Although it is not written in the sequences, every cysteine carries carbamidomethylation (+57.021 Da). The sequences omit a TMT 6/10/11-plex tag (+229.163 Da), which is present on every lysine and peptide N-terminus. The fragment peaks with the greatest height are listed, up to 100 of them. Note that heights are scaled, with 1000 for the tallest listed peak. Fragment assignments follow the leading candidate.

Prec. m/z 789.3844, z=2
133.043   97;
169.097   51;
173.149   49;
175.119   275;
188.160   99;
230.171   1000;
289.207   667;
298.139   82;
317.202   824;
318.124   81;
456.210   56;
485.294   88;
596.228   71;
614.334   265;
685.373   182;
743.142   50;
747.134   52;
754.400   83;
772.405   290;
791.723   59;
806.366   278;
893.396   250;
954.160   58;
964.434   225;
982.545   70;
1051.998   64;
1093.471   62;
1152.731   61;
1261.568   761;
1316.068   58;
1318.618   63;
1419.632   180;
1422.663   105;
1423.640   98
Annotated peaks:
175.119 y(1)
596.228 y(4)
806.366 y(6)
893.396 y(7)
964.434 y(8)
1093.471 y(9)
1261.568 y(11)
317.202 b(1)
485.294 b(3)
614.334 b(4)
685.373 b(5)
772.405 b(6)
982.545 b(8)
318.124 y(2)-NH3
754.400 b(6)-H2O
289.207 a(1)
169.097 internal PA
298.139 internal PAE
456.210 internal PAEAS
133.043 C(cam) immonium
230.171 whole tag
Candidate: SPAEASPICTCR (prob. 99%)
Modified residues: only the fixed ones
Elemental formula: C61[13C]4H109N18[15N]O22S2
Monoisotopic mass: 1576.7541 Da
Intensity explained: 85%
Bonds covered: 7 of 11
From protein: Ephrin type-B receptor 1 (EPHB1, P54762)
Residues: 293-304
Taxon: Homo sapiens
Neutral mass: 1576.754 Da
Residues the ladder does not order: P2-A3, P7-I8, C9-C11

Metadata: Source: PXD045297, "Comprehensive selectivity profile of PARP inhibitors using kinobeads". The sample originates from Homo sapiens. Kinobeads competition pull-down with PARP inhibitors (olaparib, talazoparib, niraparib) in a lysate mix of human cell lines and placenta, in a 9-point dose-response with TMT quantification. The aim is to find kinase off-targets of each inhibitor. Recorded for this sample: material: lysate mix of HEK293, K-562, HepG2 cells and placenta; method: kinobeads pull-down, TMT labelled. Protein digestion was performed with trypsin.